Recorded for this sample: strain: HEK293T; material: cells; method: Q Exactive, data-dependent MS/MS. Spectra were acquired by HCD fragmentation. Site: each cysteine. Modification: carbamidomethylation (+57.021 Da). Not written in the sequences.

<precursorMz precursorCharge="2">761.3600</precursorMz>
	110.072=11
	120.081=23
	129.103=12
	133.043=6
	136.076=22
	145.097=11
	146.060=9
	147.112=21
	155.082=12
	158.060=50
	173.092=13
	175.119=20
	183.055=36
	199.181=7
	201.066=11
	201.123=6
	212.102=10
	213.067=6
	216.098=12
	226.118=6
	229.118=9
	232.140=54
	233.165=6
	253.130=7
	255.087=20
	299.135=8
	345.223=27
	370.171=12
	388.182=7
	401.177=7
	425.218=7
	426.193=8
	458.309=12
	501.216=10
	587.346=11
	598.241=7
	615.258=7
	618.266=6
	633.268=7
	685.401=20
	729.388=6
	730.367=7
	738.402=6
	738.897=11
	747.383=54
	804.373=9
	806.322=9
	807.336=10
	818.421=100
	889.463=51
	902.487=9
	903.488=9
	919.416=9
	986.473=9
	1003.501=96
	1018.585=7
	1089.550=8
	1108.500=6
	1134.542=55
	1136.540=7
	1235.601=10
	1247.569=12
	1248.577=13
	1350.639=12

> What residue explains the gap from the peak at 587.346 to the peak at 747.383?
For a gap of 160.037, the match is cysteine (C) with carbamidomethylation, with residue mass 160.031.

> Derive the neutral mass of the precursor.
Result 1520.705 Da; calc: (m/z − 1.00728) × 2.

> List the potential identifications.
ATGGTMNAACELLGR, very high, 99%

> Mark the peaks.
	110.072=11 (none)
	120.081=23 (none)
	129.103=12 (none)
	133.043=6 (immonium C(cam))
	136.076=22 (none)
	145.097=11 (a2)
	146.060=9 (none)
	147.112=21 (none)
	155.082=12 (b2-H2O)
	158.060=50 (none)
	173.092=13 (b2)
	175.119=20 (y1)
	183.055=36 (none)
	199.181=7 (none)
	201.066=11 (none)
	201.123=6 (none)
	212.102=10 (b3-H2O)
	213.067=6 (none)
	216.098=12 (internal-TGG)
	226.118=6 (none)
	229.118=9 (none)
	232.140=54 (y2)
	233.165=6 (none)
	253.130=7 (none)
	255.087=20 (none)
	299.135=8 (none)
	345.223=27 (y3)
	370.171=12 (b5-H2O)
	388.182=7 (b5)
	401.177=7 (none)
	425.218=7 (none)
	426.193=8 (none)
	458.309=12 (y4)
	501.216=10 (b6-H2O)
	587.346=11 (y5)
	598.241=7 (none)
	615.258=7 (b7-H2O)
	618.266=6 (none)
	633.268=7 (b7)
	685.401=20 (none)
	729.388=6 (none)
	730.367=7 (none)
	738.402=6 (none)
	738.897=11 (none)
	747.383=54 (y6)
	804.373=9 (none)
	806.322=9 (none)
	807.336=10 (none)
	818.421=100 (y7)
	889.463=51 (y8)
	902.487=9 (none)
	903.488=9 (none)
	919.416=9 (none)
	986.473=9 (y9-NH3)
	1003.501=96 (y9)
	1018.585=7 (none)
	1089.550=8 (none)
	1108.500=6 (none)
	1134.542=55 (y10)
	1136.540=7 (none)
	1235.601=10 (y11)
	1247.569=12 (none)
	1248.577=13 (none)
	1350.639=12 (none)

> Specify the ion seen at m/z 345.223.
The signal at m/z 345.223 is annotated y3: the last 3 residues (LGR), charge 1+.

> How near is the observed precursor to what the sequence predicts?
From the calculated m/z, 761.3611, an error of -1.4 ppm follows.